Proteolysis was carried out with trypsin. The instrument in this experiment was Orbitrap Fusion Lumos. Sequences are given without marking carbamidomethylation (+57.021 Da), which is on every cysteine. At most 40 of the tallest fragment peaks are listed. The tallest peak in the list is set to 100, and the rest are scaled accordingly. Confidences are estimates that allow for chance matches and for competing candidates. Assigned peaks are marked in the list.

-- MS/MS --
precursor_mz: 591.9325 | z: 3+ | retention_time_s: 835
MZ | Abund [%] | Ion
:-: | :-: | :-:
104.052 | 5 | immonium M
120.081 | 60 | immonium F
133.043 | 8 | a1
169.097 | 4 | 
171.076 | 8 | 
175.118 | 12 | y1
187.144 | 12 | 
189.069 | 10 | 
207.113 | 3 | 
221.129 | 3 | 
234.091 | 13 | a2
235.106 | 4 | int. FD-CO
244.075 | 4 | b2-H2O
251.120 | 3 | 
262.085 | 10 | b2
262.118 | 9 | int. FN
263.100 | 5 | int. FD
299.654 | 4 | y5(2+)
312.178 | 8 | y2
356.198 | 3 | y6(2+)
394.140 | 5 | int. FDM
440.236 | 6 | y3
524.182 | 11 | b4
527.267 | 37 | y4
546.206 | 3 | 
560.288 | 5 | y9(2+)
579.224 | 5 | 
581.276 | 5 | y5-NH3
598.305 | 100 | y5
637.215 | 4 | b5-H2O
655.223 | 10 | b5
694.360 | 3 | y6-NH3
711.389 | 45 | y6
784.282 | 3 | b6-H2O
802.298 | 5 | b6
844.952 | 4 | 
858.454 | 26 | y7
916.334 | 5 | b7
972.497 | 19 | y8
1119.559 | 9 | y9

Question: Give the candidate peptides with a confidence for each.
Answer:
1) CTFDMFNFLASQHR - 0.99

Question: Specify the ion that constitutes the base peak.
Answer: The signal at m/z 598.305 corresponds to y5, namely the last 5 residues (ASQHR), charge 1+.